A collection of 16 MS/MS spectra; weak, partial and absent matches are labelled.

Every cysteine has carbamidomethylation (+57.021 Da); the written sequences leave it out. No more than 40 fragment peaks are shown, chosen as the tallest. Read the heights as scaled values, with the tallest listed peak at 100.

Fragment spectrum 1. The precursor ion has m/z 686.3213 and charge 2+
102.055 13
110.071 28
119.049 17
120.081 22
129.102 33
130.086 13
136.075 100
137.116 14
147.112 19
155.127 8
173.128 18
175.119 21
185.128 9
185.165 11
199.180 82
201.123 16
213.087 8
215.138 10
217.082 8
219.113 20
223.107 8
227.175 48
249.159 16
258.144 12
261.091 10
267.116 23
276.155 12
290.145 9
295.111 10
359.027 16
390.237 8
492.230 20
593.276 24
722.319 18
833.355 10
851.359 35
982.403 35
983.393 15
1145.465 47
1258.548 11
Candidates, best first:
  ILYMEETSEEK (prob. 0.99)
Chemical formula: C59H94N12O23S
Precursor error: +0.4 ppm
Backbone bonds with an ion: 9 of 10
From protein: Transmembrane protein 70, mitochondrial (TMEM70, Q9BUB7)
Position in protein: 244-254
Species: Homo sapiens
Observed mass: 1370.628 Da
Stretches of unproven order: S8-E9
Fragment assignments:
- 136.075: Y immonium
- 199.180: a2
- 227.175: b2
- 1145.465: y9
- 982.403: y8
- 851.359: y7
- 129.102: y1-H2O
- 593.276: y5
- 267.116: int(YM-CO)
- 492.230: y4
- 147.112: y1
- 722.319: y6
- 102.055: E immonium
- 130.086: y1-NH3
- 258.144: y2-H2O
- 276.155: y2
- 1258.548: y10
- 295.111: int(YM)
- 833.355: y7-H2O
- 261.091: int(ME)
- 390.237: b3
- 217.082: int(SE)

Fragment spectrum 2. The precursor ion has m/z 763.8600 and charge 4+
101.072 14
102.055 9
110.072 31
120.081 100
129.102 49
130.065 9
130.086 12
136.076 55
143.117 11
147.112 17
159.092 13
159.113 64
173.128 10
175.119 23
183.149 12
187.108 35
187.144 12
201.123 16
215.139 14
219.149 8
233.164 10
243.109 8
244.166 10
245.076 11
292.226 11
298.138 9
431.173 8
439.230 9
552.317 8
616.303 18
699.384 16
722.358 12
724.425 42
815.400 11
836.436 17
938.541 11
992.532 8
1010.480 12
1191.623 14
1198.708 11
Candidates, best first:
  SVEDVQN(deam)FLSDCTIHDGAAGVHFIYTR (prob. 0.45)
  SVEDVQ(deam)NFLSDCTIHDGAAGVHFIYTR (prob. 0.30)
  SVEDVQNFLSDCTIHDGAAGVHFIYTR via the M+1 peak (prob. 0.15)
From protein: Heterogeneous nuclear ribonucleoprotein F (HNRNPF, P52597)
Position in protein: 23-49
Species: Homo sapiens
Observed mass: 3051.411 Da
Fragment assignments for the leading candidate:
- 120.081: F immonium
- 159.113: a2
- 136.076: Y immonium
- 187.108: b2
- 110.072: H immonium
- 175.119: y1
- 836.436: y6
- 699.384: y5
- 201.123: int(LS)
- 1191.623: y11
- 215.139: int(TI)
- 101.072: Q immonium
- 722.358: y13 2+
- 1010.480: y18 2+
- 187.144: int(TI-CO)
- 245.076: int(ED)
- 173.128: int(LS-CO)
- 439.230: y3
- 298.138: b3-H2O
- 102.055: E immonium
- 552.317: y4
- 992.532: y8
- 431.173: b4

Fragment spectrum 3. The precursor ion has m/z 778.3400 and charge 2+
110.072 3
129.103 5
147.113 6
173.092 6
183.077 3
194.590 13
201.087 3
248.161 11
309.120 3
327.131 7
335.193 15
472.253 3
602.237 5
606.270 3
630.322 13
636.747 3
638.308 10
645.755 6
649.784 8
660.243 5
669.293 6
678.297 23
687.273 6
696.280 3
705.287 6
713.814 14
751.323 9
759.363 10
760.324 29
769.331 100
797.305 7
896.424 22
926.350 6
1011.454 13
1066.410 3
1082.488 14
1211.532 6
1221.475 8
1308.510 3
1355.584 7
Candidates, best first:
  EAGSEADHEGTHSTK (prob. 0.99)
Chemical formula: C61H94N20O28
Precursor error: +6.9 ppm
Backbone bonds with an ion: 13 of 14
From protein: Fibrinogen alpha chain (FGA, P02671)
Position in protein: 606-620
Species: Homo sapiens
Observed mass: 1554.665 Da
Stretches of unproven order: G10-T11
Fragment assignments:
- 769.331: precursor-H2O 2+
- 678.297: y13 2+
- 896.424: y8
- 335.193: y3
- 713.814: y14 2+
- 1082.488: y10
- 630.322: y6
- 1011.454: y9
- 248.161: y2
- 759.363: y7
- 1221.475: b12
- 649.784: y12 2+
- 1355.584: y13
- 327.131: b4-H2O
- 797.305: b8
- 645.755: b13-H2O 2+
- 173.092: a2
- 926.350: b9
- 147.113: y1
- 705.287: b14 2+
- 1211.532: y11
- 669.293: y13-H2O 2+
- 660.243: b7
- 602.237: b12-H2O 2+
- 129.103: y1-H2O
- 472.253: y4
- 1308.510: b13
- 110.072: H immonium
- 696.280: b14-H2O 2+
- 201.087: b2
- 1066.410: b11-H2O
- 606.270: y11 2+
- 183.077: b2-H2O

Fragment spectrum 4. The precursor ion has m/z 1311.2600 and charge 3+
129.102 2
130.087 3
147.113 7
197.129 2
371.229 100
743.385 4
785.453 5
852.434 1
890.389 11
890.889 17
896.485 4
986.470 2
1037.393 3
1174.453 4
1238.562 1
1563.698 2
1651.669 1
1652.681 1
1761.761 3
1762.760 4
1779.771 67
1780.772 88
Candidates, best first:
  LCCLVPVSLAEDPQGDAAQKTDTSHHDQDHPTFNK (prob. 0.60)
Observed mass: 3930.758 Da
Fragment assignments:
- 371.229: int(VSLA)
- 1780.772: y15 M+1
- 1779.771: y15
- 890.889: y15 2+ M+1
- 890.389: y15 2+
- 147.113: y1
- 1762.760: y15-H2O M+1
- 743.385: y6
- 130.087: y1-NH3
- 1761.761: y15-H2O
- 129.102: y1-H2O
- 1563.698: y13
- 986.470: y8
- 1238.562: y10

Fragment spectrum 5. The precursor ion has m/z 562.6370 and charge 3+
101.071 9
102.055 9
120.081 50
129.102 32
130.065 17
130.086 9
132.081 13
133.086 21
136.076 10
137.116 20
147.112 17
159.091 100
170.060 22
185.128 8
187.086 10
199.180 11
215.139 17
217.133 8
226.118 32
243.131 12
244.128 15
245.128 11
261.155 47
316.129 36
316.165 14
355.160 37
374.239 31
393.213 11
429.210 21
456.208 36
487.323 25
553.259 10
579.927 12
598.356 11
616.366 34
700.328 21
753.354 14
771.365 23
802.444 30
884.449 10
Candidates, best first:
  TPQEPFALWEILNK (prob. 0.99)
Chemical formula: C80H120N18O22
Precursor error: +4.0 ppm
Backbone bonds with an ion: 10 of 13
From protein: Collagen alpha-1(XIV) chain (COL14A1, Q05707)
Position in protein: 1298-1311
Species: Homo sapiens
Observed mass: 1684.889 Da
Stretches of unproven order: T1-E4
Fragment assignments:
- 159.091: W immonium
- 120.081: F immonium
- 261.155: y2
- 355.160: int(PQE)
- 456.208: b4
- 316.129: int(WE)
- 616.366: y5
- 129.102: y1-H2O
- 226.118: int(PQ)
- 374.239: y3
- 802.444: y6
- 487.323: y4
- 771.365: b7
- 429.210: int(LWE)
- 700.328: b6
- 215.139: int(EI-CO)
- 147.112: y1
- 244.128: y2-NH3
- 316.165: int(PFA)
- 753.354: b7-H2O
- 243.131: int(EI)
- 245.128: int(PF)
- 393.213: y6-NH3 2+
- 598.356: y5-H2O
- 553.259: b5
- 884.449: b8
- 102.055: E immonium
- 101.071: Q immonium
- 130.086: y1-NH3
- 185.128: int(AL)
- 217.133: int(PF-CO)

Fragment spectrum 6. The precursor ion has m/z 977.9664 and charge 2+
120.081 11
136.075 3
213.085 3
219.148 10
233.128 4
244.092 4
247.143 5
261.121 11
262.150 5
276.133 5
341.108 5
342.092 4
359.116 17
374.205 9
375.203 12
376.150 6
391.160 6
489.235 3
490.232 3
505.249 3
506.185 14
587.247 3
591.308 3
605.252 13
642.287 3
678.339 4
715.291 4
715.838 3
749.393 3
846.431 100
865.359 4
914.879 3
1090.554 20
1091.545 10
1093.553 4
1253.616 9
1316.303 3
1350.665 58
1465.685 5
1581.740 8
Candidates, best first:
  VFQDDPYLMPASSLESR (prob. 0.99)
Chemical formula: C86H131N21O29S
Precursor error: +2.1 ppm
Backbone bonds with an ion: 11 of 16
From protein: Small ribosomal subunit protein mS39 (PTCD3, Q96EY7)
Position in protein: 88-104
Species: Homo sapiens
Observed mass: 1953.918 Da
Stretches of unproven order: V1-F2, P10-A11, S13-E15, S16-R17
Fragment assignments:
- 846.431: y8
- 1350.665: y12
- 1090.554: y10
- 359.116: int(QDD)
- 506.185: int(FQDD)
- 605.252: b5
- 375.203: b3
- 261.121: int(PY)
- 120.081: F immonium
- 219.148: a2
- 1253.616: y11
- 374.205: int(PYL)
- 391.160: int(FQD)
- 376.150: int(DPY)
- 276.133: int(FQ)
- 247.143: b2
- 1465.685: y13
- 262.150: y2
- 244.092: int(QD)
- 233.128: int(PY-CO)
- 678.339: y6
- 865.359: b7
- 213.085: int(DP)
- 587.247: b5-H2O
- 136.075: Y immonium
- 591.308: y5
- 490.232: b4
- 489.235: y9 2+
- 505.249: int(PYLM)

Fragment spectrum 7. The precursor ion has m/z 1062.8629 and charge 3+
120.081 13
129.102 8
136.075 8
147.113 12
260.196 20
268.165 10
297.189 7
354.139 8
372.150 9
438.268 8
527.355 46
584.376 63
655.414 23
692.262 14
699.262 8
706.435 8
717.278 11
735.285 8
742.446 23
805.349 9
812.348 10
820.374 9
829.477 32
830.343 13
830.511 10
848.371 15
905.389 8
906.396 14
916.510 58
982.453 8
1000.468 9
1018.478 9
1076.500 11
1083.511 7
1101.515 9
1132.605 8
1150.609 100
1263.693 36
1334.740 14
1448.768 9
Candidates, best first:
  STGGSSSGGGIGLTLGGTM(ox)GSNALSFSSSAGPGLLK (prob. 0.90)
Chemical formula: C132H220N38O51S
Precursor error: +5.0 ppm
Backbone bonds with an ion: 16 of 35
From protein: Keratin, type II cytoskeletal 7 (KRT7, P08729)
Position in protein: 418-453
Species: Homo sapiens
Observed mass: 3185.567 Da
Stretches of unproven order: S1-G10, T14-S21, S25-F26, P32-L34
Fragment assignments:
- 1150.609: y12
- 584.376: y6
- 916.510: y10
- 527.355: y5
- 1263.693: y13
- 829.477: y9
- 742.446: y8
- 655.414: y7
- 260.196: y2
- 848.371: b11
- 1334.740: y14
- 120.081: F immonium
- 147.113: y1
- 717.278: b10-H2O
- 268.165: int(PGL)
- 1018.478: b13
- 1448.768: y15
- 372.150: b5-H2O
- 820.374: a11
- 1101.515: b14-H2O
- 1000.468: b13-H2O
- 1132.605: y12-H2O
- 129.102: y1-H2O
- 735.285: b10
- 905.389: b12

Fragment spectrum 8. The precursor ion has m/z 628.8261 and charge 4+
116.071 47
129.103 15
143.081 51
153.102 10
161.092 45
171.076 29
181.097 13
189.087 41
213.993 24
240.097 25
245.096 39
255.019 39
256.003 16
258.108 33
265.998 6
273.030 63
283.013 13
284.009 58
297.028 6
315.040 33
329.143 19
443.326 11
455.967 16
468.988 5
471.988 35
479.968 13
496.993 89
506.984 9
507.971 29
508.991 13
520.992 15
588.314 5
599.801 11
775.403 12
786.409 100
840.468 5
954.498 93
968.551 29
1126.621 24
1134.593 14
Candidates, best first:
  STSAPVRPTSTTKPM(ox)PAPTSQTPR (prob. 0.60)
Observed mass: 2511.275 Da
Fragment assignments:
- 786.409: y7
- 954.498: y9
- 161.092: a2
- 189.087: b2
- 258.108: b3-H2O
- 171.076: b2-H2O
- 329.143: b4-H2O
- 1134.593: y11-CH4SO
- 775.403: y22 3+
- 599.801: y11 2+
- 588.314: y5

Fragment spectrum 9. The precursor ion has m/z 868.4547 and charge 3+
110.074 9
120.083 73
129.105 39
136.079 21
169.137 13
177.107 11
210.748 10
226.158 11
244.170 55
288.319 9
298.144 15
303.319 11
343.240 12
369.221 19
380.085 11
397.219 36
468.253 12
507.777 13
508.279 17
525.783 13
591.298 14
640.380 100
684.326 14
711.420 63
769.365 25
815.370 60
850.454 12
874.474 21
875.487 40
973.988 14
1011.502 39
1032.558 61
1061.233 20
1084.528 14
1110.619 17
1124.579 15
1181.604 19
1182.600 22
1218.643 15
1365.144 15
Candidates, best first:
  VKLNDGHFM(ox)PVLGFGTYAPAEVPK (prob. 0.60)
Observed mass: 2602.342 Da
Fragment assignments:
- 120.083: F immonium
- 244.170: y2
- 874.474: y8
- 136.079: Y immonium
- 973.988: b18-NH3 2+
- 343.240: y3

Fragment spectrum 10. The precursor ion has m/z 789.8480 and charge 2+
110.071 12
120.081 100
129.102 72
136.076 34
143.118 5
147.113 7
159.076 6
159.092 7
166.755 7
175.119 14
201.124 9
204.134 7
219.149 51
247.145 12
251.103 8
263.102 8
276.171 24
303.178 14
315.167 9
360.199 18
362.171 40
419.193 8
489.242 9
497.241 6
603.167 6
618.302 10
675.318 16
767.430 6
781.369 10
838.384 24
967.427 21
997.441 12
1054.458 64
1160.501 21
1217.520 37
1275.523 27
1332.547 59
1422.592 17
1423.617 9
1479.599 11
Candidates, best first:
  VFDYSEYWEGARG (prob. 0.99)
Chemical formula: C73H95N17O23
Precursor error: +1.8 ppm
Backbone bonds with an ion: 9 of 12
From protein: Pyruvate carboxylase, mitochondrial (PC, P11498)
Position in protein: 831-843
Species: Homo sapiens
Observed mass: 1577.681 Da
Stretches of unproven order: V1-F2, A11-G13
Fragment assignments:
- 120.081: F immonium
- 1054.458: y9
- 1332.547: y11
- 219.149: a2
- 362.171: b3
- 1217.520: y10
- 136.076: Y immonium
- 838.384: y7
- 967.427: y8
- 360.199: y4
- 675.318: y6
- 303.178: y3
- 247.145: b2
- 489.242: y5
- 251.103: int(YS)
- 263.102: int(FD)
- 159.092: W immonium

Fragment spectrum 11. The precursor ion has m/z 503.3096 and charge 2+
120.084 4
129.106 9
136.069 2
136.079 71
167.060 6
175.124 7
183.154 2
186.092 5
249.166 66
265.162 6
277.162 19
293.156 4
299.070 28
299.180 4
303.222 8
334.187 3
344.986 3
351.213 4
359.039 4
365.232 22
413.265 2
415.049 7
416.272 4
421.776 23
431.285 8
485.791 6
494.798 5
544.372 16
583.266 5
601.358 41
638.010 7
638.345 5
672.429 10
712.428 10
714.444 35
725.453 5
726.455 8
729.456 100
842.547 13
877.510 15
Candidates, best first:
  YLGQKLRK (prob. 0.40)
Observed mass: 1004.605 Da
Fragment assignments:
- 421.776: y7 2+
- 842.547: y7
- 494.798: precursor-NH3 2+
- 413.265: y7-NH3 2+

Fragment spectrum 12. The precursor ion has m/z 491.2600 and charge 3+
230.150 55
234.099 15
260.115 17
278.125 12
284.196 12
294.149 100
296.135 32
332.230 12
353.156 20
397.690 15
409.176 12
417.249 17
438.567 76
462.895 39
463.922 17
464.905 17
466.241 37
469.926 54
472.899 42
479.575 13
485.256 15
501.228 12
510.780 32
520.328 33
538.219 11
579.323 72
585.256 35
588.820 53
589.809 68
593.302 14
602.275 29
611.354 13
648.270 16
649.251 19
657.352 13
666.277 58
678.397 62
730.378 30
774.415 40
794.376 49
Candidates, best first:
  GTHGLLVKQEDM(ox)K (prob. 0.99)
Chemical formula: C62H106N18O21S
Precursor error: +5.5 ppm
Backbone bonds with an ion: 10 of 12
From protein: Alpha-2-macroglobulin (A2M, P01023)
Position in protein: 509-521
Species: Homo sapiens
Observed mass: 1470.758 Da
Stretches of unproven order: G1-T2, M12-K13
Fragment assignments:
- 294.149: y2
- 438.567: y11 3+
- 579.323: b6
- 589.809: b11 2+
- 678.397: b7
- 666.277: y5
- 230.150: y2-CH4SO
- 469.926: precursor-CH4SO 3+
- 588.820: y10 2+
- 794.376: y6
- 466.241: b5
- 296.135: b3
- 730.378: y6-CH4SO
- 602.275: y5-CH4SO
- 353.156: b4
- 649.251: y5-NH3
- 648.270: y5-H2O
- 485.256: precursor-H2O 3+
- 397.690: y6 2+
- 657.352: y11 2+
- 501.228: int(KQED)
- 278.125: b3-H2O
- 409.176: y3
- 284.196: int(GLL)
- 538.219: y4

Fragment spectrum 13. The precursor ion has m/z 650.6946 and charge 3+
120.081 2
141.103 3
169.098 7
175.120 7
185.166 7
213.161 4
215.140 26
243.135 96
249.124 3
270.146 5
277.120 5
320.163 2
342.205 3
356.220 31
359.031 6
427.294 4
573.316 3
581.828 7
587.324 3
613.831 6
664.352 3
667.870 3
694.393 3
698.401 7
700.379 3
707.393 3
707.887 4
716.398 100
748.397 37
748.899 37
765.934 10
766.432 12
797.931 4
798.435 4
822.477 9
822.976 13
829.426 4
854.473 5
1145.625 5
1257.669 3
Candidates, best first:
  IEIVPATPAGM(ox)RPAANVAR (prob. 0.90)
Chemical formula: C84H144N26O25S
Precursor error: +5.3 ppm
Backbone bonds with an ion: 7 of 18
From protein: Muscarinic acetylcholine receptor M4 (CHRM4, P08173)
Position in protein: 357-375
Species: Homo sapiens
Observed mass: 1949.062 Da
Stretches of unproven order: I1-E2, P5-A6, P8-R12, P13-A18
Fragment assignments:
- 716.398: y15-CH4SO 2+
- 243.135: b2
- 748.899: y15 2+ M+1
- 748.397: y15 2+
- 356.220: b3
- 215.140: a2
- 822.976: y17-CH4SO 2+ M+1
- 766.432: y16-CH4SO 2+ M+1
- 765.934: y16-CH4SO 2+
- 822.477: y17-CH4SO 2+
- 185.166: int(IV-CO)
- 175.120: y1
- 698.401: y7
- 169.098: int(PA)
- 581.828: y12-CH4SO 2+
- 613.831: y12 2+
- 270.146: int(PAT)
- 854.473: y17 2+
- 798.435: y16 2+ M+1
- 797.931: y16 2+
- 213.161: int(IV)
- 342.205: int(EIV)
- 141.103: int(PA-CO)
- 664.352: y13 2+

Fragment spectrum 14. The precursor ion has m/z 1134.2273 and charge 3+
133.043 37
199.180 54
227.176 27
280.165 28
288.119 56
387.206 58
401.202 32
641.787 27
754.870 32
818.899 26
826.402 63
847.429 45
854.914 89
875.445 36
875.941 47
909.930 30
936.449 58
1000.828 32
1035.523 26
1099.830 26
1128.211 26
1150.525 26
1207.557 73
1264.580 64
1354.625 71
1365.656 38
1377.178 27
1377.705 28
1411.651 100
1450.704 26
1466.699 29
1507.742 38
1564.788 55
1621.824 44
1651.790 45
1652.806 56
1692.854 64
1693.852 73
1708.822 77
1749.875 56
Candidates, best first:
  LLCGGGIAADRGYFIQPTVFGDVQ(deam)DGMTIAKE (prob. 0.90)
Chemical formula: C150H234N38O48S2
Precursor error: +3.6 ppm
Backbone bonds with an ion: 9 of 31
From protein: Aldehyde dehydrogenase, mitochondrial (ALDH2, P05091)
Position in protein: 384-415
Species: Homo sapiens
Observed mass: 3399.660 Da
Stretches of unproven order: G6-I7, A8-I15, P17-V19, D22-E32
Fragment assignments:
- 1411.651: y13
- 854.914: y16 2+
- 1708.822: y16
- 1207.557: y11
- 1693.852: b16 M+1
- 1264.580: y12
- 1692.854: b16
- 387.206: b3
- 1564.788: b15
- 199.180: a2
- 1365.656: y25 2+
- 1507.742: y29 2+
- 133.043: C(cam) immonium
- 909.930: y17-H2O 2+
- 227.176: b2
- 1450.704: y27 2+
- 1128.211: precursor-H2O 3+
- 1150.525: y21-NH3 2+

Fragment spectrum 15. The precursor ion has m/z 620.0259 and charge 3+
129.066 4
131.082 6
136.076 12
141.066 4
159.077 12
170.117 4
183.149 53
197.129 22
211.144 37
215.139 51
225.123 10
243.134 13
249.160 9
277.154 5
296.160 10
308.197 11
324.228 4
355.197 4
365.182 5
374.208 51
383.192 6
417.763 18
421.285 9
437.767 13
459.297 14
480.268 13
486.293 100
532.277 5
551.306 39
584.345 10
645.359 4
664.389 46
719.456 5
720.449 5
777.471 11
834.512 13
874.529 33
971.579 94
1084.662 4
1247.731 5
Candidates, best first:
  Q(deam)IASPIYLPPILAARPH (prob. 0.99)
Chemical formula: C88H140N22O22
Precursor error: +2.5 ppm
Backbone bonds with an ion: 9 of 16
From protein: UPF0193 protein EVG1 (C22orf23, Q9BZE7)
Position in protein: 77-93
Species: Homo sapiens
Observed mass: 1857.056 Da
Stretches of unproven order: Q1-I2, A3-I6, A14-H17
Fragment assignments:
- 486.293: y9 2+
- 971.579: y9
- 183.149: int(PI-CO)
- 374.208: int(PIY)
- 215.139: a2
- 664.389: y6
- 551.306: y5
- 211.144: int(PI)
- 874.529: y8
- 243.134: b2
- 437.767: y8 2+
- 480.268: y4
- 159.077: int(AS)
- 136.076: Y immonium
- 777.471: y7
- 308.197: int(LPP)
- 584.345: int(PIYLP)
- 225.123: b2-H2O
- 296.160: b3-H2O
- 249.160: int(IY-CO)
- 131.082: int(AS-CO)
- 383.192: b4-H2O
- 277.154: int(IY)
- 1247.731: y11
- 141.066: int(AS-H2O)
- 324.228: int(PIL)
- 1084.662: y10

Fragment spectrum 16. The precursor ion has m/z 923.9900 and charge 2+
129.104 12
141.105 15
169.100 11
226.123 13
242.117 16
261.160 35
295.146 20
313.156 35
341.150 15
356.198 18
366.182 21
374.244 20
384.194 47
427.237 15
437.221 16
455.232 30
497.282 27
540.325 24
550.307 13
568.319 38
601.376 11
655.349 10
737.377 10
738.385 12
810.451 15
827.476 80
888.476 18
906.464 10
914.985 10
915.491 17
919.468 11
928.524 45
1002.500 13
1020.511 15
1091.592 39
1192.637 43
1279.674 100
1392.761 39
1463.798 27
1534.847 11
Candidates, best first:
  APGSAALSTYTPENLLNK (prob. 0.99)
Chemical formula: C81H131N21O28
Precursor error: +9.9 ppm
Backbone bonds with an ion: 14 of 17
From protein: Protein LRATD2 (LRATD2, Q96KN1)
Position in protein: 98-115
Species: Homo sapiens
Observed mass: 1845.965 Da
Stretches of unproven order: P12-E13, N14-L15, N17-K18
Fragment assignments:
- 1279.674: y11
- 827.476: y7
- 384.194: b5
- 928.524: y8
- 1192.637: y10
- 1091.592: y9
- 1392.761: y12
- 568.319: b7
- 261.160: y2
- 313.156: b4
- 455.232: b6
- 1463.798: y13
- 497.282: int(PGSAAL)
- 540.325: a7
- 366.182: b5-H2O
- 295.146: b4-H2O
- 374.244: y3
- 888.476: y17 2+
- 356.198: a5
- 915.491: precursor-NH3 2+
- 242.117: int(PGS)
- 437.221: b6-H2O
- 427.237: a6
- 1020.511: b11
- 341.150: int(PEN)
- 141.105: a2
- 810.451: y7-NH3
- 550.307: b7-H2O
- 1002.500: b11-H2O
- 226.123: b3
- 738.385: b9-H2O
- 129.104: y1-H2O
- 1534.847: y14
- 919.468: b10
- 169.100: b2
- 601.376: y5
- 655.349: b8
- 914.985: precursor-H2O 2+

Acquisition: The biological source of the sample is Homo sapiens. Frag. method: HCD.